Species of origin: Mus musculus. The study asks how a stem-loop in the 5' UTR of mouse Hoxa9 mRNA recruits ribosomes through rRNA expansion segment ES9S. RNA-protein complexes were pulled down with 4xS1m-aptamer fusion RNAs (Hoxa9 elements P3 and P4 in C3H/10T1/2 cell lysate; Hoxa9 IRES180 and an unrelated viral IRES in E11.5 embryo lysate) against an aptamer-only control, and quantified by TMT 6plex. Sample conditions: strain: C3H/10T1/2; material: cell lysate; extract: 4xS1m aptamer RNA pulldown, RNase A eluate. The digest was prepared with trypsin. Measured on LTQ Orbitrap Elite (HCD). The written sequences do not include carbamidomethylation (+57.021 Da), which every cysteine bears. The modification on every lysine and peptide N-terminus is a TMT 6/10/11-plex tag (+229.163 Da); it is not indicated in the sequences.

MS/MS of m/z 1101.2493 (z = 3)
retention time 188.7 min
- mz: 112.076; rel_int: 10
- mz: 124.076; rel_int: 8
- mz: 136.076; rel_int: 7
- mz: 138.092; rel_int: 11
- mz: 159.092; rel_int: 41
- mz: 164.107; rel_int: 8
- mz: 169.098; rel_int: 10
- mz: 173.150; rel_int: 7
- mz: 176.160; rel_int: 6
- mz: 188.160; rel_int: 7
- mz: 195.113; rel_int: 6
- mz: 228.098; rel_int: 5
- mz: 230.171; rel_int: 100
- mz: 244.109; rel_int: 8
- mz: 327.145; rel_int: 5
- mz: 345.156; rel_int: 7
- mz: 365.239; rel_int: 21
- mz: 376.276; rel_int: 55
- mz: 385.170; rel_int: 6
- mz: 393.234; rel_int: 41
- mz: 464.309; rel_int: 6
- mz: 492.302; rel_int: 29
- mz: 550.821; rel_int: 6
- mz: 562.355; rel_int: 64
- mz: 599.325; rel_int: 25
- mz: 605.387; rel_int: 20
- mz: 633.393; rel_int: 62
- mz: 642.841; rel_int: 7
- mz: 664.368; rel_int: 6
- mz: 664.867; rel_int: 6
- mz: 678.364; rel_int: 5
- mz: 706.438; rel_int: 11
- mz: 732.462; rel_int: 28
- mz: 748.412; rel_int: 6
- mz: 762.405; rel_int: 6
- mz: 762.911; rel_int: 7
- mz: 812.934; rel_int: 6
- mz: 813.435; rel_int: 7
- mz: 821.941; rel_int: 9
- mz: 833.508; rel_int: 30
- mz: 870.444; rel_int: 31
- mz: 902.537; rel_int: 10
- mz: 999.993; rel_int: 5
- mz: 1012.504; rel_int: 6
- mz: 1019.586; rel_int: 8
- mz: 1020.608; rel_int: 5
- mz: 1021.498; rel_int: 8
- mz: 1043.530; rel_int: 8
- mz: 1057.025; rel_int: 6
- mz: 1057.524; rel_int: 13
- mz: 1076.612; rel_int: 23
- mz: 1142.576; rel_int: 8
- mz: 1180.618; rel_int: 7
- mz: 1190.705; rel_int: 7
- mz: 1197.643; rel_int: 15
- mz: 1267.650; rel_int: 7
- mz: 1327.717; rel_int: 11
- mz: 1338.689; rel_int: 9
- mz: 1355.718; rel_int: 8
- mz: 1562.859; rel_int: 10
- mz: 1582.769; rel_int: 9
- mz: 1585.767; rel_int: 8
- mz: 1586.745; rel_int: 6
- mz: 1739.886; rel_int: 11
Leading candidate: YVLTGRYDSAPATDGSGTALGWTVAWK [0.99]
Theoretical neutral mass: 3300.7185 Da
Intensity explained: 83%
Backbone bonds with an ion: 19 of 26
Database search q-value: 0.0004
Protein: Streptavidin (P22629)
Location: 78-104
Observed mass: 3300.726 Da
Residues whose order the peaks leave open: G5-D8, P11-A12, G15-T18
Interpreted peaks: y1 (376.276), y2 (562.355), y3 (633.393), y4 (732.462), y5 (833.508), y6 (1019.586), y7 (1076.612), y13 (1562.859), b1 (393.234), b2 (492.302), b3 (605.387), b4 (706.438), b8 (1197.643), b8++ (599.325), b9++ (642.841), b10 (1355.718), b10++ (678.364), b12++ (762.405), b13++ (812.934), b14 (1739.886), b14++ (870.444), b18++ (1021.498), b19++ (1057.025), b6-NH3 (902.537), b8-NH3 (1180.618), b9-NH3 (1267.650), b10-NH3 (1338.689), b18-H2O++ (1012.504), a1 (365.239), a2 (464.309), a10 (1327.717), internal AP (169.098), internal GW (244.109), internal GWT-H2O (327.145), internal GWT (345.156), internal PATD (385.170), immonium Y (136.076), immonium W (159.092), tag ion (230.171), b12++ iso1 (762.911), b13++ iso1 (813.435), b19++ iso1 (1057.524)